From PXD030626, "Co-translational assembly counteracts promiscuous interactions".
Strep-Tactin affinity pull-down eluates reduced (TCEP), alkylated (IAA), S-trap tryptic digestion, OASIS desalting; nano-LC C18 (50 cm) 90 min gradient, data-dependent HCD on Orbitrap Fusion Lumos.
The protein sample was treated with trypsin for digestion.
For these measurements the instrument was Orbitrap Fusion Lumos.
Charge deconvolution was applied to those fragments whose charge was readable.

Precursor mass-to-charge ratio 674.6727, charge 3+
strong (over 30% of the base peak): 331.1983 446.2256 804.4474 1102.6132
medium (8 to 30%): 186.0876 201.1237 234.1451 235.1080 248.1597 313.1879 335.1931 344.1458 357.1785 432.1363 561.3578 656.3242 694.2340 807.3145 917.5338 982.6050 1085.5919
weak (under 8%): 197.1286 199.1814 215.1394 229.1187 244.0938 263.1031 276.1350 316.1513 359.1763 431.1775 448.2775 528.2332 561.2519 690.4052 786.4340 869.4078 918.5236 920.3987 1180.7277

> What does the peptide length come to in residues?
A total of 18 residues.

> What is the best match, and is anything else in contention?
  DFNDSDLIGQINELISTK (0.99)

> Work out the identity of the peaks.
186.09	int. GQ
201.12	int. IS
229.12	int. DL
235.11	a2
244.09	int. NE
248.16	y2
263.10	b2
316.15	int. SDL
335.19	y3
357.18	int. INE
431.18	int. DSDL
432.14	int. NDSD
448.28	y4
561.36	y5
690.41	y6
694.23	b6
786.43	y7-H2O
804.45	y7
807.31	b7
917.53	y8
920.40	b8
1085.59	y10-NH3
1102.61	y10

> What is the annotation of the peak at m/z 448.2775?
The peak at m/z 448.2775 is y4: the last 4 residues (ISTK), charge 1+.

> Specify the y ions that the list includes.
y2, y3, y4, y5, y6, y7, y8 and y10.

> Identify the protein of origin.
Kinetochore protein SLK19 (SLK19, Q08581), residues 501 to 518.

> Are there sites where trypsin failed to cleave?
Zero.